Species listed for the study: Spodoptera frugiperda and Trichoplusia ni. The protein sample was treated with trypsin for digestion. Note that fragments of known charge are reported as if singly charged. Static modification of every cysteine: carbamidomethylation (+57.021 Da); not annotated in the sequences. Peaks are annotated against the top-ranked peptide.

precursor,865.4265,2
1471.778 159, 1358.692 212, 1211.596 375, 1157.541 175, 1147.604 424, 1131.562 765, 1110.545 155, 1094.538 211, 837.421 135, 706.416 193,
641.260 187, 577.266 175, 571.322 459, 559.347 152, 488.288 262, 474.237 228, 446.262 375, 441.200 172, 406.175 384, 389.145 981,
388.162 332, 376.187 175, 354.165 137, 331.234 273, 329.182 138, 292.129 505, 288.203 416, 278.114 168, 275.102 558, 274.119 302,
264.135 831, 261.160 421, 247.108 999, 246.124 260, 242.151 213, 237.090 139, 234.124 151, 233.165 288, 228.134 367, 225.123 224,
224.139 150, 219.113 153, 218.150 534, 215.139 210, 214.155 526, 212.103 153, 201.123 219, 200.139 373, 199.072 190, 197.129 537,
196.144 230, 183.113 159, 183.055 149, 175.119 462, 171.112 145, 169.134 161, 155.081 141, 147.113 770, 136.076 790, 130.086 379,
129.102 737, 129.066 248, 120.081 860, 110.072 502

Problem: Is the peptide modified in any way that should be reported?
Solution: Yes. Modification(s): oxidation on M8.

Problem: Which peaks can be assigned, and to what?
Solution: 120.08 [immonium F]; 129.10 [y1-H2O]; 130.09 [y1-NH3]; 136.08 [immonium Y]; 147.11 [y1]; 197.13 [int. IT-H2O]; 200.14 [y2-H2O]; 201.12 [y2-NH3]; 215.14 [int. IT]; 218.15 [y2]; 228.13 [int. NI]; 233.17 [int. FL-CO]; 261.16 [int. FL]; 264.14 [a2]; 274.12 [b2-H2O]; 275.10 [b2-NH3]; 278.11 [int. YN]; 292.13 [b2]; 329.18 [int. NIT]; 331.23 [y3]; 376.19 [int. FLD]; 388.16 [b3-H2O]; 389.15 [b3-NH3]; 406.18 [b3]; 446.26 [y4]; 559.35 [y5]; 706.42 [y6]; 1110.55 [y9]; 1147.60 [y10-CH4SO]; 1211.60 [y10]

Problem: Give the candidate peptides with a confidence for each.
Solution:
  QYNITEQM[Oxidation]FLDIAK | 99%

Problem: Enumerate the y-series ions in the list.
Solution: y1, y2, y3, y4, y5, y6, y9 and y10.

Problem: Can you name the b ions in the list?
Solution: b2 and b3.

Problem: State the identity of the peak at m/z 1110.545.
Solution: m/z: 1110.545 | Ion: y9 | Description: the last 9 residues (EQMFLDIAK), charge 1+